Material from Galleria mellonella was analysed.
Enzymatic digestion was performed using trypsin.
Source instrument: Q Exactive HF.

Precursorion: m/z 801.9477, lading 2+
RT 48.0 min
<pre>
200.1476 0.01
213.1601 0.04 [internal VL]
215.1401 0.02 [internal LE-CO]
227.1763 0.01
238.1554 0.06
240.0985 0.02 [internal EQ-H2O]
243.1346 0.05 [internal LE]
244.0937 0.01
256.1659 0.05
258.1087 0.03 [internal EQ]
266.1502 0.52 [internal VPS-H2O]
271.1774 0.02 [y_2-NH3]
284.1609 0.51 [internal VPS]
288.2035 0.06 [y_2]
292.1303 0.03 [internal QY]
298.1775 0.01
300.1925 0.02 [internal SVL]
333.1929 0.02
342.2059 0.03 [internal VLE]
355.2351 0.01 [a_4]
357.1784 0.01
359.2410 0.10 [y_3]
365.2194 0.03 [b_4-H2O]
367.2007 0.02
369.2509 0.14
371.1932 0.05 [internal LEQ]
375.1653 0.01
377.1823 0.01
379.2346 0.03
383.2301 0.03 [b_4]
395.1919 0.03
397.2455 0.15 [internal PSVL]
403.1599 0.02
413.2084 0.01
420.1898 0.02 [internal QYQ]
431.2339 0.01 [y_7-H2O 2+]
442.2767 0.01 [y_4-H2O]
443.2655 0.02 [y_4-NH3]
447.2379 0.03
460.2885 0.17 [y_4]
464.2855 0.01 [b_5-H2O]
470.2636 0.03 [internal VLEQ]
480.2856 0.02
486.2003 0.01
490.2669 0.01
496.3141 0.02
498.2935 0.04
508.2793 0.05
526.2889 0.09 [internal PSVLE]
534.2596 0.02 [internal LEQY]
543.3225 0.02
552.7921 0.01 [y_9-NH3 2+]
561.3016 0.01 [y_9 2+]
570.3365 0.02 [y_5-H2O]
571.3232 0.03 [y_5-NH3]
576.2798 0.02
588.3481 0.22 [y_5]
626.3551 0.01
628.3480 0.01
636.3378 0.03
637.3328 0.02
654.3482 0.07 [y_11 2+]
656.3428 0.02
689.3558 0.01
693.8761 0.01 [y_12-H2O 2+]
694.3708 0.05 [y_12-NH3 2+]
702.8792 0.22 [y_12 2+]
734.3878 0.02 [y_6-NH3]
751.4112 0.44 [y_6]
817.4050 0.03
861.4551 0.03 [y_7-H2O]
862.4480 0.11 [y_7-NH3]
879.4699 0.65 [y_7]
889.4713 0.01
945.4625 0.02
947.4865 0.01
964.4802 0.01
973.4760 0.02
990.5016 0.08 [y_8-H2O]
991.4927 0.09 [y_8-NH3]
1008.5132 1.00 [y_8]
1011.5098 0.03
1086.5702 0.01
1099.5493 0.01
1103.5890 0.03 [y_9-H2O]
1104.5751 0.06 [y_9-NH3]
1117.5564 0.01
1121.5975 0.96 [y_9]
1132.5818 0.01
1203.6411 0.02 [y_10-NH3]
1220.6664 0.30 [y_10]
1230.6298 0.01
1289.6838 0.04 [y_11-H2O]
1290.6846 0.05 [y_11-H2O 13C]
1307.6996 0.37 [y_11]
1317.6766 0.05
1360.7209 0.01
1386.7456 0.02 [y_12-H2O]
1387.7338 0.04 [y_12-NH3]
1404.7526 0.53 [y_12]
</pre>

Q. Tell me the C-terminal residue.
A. It is arginine (R).

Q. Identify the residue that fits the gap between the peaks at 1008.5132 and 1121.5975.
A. A residue mass of 113.0841, that of leucine or isoleucine (L/I), matches the observed gap of 113.0843.

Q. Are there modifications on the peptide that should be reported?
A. None.

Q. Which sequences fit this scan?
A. VVPSVLEQYQTALR
Confidence: very high, 99%